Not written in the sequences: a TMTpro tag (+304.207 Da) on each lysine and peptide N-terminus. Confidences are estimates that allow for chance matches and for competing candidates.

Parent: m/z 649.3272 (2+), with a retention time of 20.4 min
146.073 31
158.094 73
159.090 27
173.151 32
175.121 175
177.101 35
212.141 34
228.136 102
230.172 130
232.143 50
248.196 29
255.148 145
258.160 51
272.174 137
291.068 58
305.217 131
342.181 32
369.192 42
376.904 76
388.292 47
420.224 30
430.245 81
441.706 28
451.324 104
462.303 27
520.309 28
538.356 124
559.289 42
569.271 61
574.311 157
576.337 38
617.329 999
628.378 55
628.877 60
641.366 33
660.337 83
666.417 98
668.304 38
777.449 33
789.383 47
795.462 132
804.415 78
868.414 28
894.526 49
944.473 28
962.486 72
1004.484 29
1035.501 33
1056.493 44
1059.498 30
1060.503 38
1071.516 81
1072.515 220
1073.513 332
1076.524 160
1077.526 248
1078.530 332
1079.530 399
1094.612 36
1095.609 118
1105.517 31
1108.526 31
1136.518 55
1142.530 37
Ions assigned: y_1-NH3 158.094, y_1 175.121, y_2-NH3 255.148, y_2 272.174, whole tag 305.217, y_3-NH3 342.181, y_4 430.245, y_5 559.289, prec-CH4SO++ 617.329, y_6 660.337, y_7 789.383, b_5-CH4SO 804.415, b_5 868.414, b_7-CH4SO 962.486, b_8-H2O 1105.517
Shortlist:
#1 GM(ox)ETEASPR	90%
Formula: C46[13C]7H89N13[15N]2O20S
Error: +7.2 ppm
Cleavages seen: 6 of 8
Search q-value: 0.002
Measured neutral mass: 1296.640 Da
Residues the ladder does not order: G1-M2, A6-S7

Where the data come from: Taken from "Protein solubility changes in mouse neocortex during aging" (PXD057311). The sample derives from Mus musculus. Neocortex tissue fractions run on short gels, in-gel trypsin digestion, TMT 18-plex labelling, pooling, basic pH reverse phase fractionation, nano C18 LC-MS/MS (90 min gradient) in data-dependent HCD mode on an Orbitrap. Protease: trypsin. Instrument used: Orbitrap Exploris 480. Fragmentation used: HCD.